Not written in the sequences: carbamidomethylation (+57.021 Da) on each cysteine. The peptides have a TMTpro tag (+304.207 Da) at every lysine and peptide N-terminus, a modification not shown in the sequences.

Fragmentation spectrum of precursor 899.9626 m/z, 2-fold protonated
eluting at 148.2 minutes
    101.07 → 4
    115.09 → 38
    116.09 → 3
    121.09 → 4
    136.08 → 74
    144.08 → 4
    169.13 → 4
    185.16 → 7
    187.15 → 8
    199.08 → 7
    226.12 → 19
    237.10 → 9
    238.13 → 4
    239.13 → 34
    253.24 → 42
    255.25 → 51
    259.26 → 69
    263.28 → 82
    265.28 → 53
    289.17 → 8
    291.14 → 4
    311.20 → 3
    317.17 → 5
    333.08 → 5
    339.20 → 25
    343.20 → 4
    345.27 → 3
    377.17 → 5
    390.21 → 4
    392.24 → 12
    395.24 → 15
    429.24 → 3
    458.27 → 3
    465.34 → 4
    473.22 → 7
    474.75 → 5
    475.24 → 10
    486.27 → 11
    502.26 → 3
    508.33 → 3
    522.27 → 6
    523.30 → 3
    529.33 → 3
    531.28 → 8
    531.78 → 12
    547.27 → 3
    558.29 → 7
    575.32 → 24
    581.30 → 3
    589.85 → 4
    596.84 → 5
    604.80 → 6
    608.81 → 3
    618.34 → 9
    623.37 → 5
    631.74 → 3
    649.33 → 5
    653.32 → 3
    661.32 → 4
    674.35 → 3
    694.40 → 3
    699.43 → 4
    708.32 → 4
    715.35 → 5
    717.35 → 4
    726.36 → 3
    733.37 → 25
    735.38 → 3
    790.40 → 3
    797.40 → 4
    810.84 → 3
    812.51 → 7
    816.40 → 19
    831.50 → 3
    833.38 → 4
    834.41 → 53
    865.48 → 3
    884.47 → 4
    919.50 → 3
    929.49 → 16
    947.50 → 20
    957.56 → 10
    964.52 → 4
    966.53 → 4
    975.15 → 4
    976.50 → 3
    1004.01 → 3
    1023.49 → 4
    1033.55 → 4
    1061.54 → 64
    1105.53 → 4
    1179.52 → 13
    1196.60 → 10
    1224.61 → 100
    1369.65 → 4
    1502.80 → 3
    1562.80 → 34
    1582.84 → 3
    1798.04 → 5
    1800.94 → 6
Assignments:
mz,ion
1224.61,b8
136.08,immonium Y
1061.54,b7
834.41,b5
1562.80,b11
733.37,b4
339.20,internal-PQL
575.32,y5
947.50,b6
816.40,b5-H2O
929.49,b6-H2O
392.24,b1
486.27,internal-PQLF
1196.60,a8
618.34,b3
558.29,y5-NH3
715.35,b4-H2O
1033.55,a7
101.07,immonium Q
919.50,a6
502.26,internal-YPQL
Candidates: {"SPEDTLNYPQLFA": "very strong, 99%"}
Modified residues: only the fixed ones
Chemical formula: C76[13C]7H124N16[15N]2O26
Mass error: -0.2 ppm
Matched intensity: 42%
Species: Cricetulus griseus
Precursor neutral mass: 1797.911 Da
Order not shown by the fragments: P2-E3, P9-L11, F12-A13

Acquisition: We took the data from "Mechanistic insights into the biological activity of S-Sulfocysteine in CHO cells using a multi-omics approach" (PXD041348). Sample source (organism): Cricetulus griseus. Conditions of this sample: run type: fraction series; strain: CHO-K1 GS; material: cells; extract: tryptic peptides, high pH reversed-phase fraction; fraction: fraction 2. The proteins had been digested by trypsin. The peptides were measured on timsTOF Pro.